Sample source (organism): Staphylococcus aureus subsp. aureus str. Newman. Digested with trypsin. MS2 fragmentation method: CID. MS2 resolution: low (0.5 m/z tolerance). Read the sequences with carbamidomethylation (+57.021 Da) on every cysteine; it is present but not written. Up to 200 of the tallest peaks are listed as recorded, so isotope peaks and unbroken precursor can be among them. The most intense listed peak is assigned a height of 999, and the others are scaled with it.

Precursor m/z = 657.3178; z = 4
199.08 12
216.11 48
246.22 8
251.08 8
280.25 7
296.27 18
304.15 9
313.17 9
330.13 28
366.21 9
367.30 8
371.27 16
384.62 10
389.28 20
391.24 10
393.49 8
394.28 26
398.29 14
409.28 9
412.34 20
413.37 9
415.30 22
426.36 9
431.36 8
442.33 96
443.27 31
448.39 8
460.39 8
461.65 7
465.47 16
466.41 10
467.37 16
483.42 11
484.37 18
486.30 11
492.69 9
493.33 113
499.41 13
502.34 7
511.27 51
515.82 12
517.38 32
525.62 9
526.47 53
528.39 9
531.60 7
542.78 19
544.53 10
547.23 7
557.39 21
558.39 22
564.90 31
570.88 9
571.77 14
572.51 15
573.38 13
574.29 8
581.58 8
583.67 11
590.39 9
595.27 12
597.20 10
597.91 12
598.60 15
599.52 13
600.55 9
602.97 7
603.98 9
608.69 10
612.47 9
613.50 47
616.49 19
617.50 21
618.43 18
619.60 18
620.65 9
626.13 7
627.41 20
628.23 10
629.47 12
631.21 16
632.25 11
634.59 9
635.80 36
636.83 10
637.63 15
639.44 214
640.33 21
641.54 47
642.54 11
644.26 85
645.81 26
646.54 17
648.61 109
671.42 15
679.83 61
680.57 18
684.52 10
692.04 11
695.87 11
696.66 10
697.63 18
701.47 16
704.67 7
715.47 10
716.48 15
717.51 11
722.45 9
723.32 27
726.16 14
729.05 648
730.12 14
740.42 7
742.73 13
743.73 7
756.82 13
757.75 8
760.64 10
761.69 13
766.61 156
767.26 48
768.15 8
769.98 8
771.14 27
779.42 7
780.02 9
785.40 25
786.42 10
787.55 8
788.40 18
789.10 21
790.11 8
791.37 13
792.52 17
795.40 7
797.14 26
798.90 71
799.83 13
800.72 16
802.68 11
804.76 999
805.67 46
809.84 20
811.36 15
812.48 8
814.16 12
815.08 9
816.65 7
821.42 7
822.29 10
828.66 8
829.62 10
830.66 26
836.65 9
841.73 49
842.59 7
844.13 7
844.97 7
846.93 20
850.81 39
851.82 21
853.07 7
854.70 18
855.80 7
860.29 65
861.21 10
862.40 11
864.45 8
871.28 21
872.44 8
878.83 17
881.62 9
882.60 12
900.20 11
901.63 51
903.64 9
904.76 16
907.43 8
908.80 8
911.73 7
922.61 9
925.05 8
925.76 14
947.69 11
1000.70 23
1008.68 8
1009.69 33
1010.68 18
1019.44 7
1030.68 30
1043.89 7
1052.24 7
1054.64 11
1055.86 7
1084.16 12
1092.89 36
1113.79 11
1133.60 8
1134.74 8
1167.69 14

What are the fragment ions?
216.11 b2, 330.13 b3, 558.39 y4, 729.05 y18^3+, 766.61 y19^3+, 785.40 y6, 786.42 y6 isotope, 797.14 y13^2+, 804.76 y20^3+

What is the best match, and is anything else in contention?
1. SQNIFTEDVANKLDEHNIYYGR (confidence 99%)

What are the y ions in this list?
y4, y6, y13, y18, y19 and y20.

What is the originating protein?
Uncharacterized protein (NWMN_1721, A0A0H3K982), residues 139 to 160.

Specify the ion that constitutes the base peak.
The peak at m/z 804.76 is the ion y20^3+, which here means the last 20 residues (NIFTEDVANKLDEHNIYYGR), charge 3+.

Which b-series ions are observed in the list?
b2 and b3.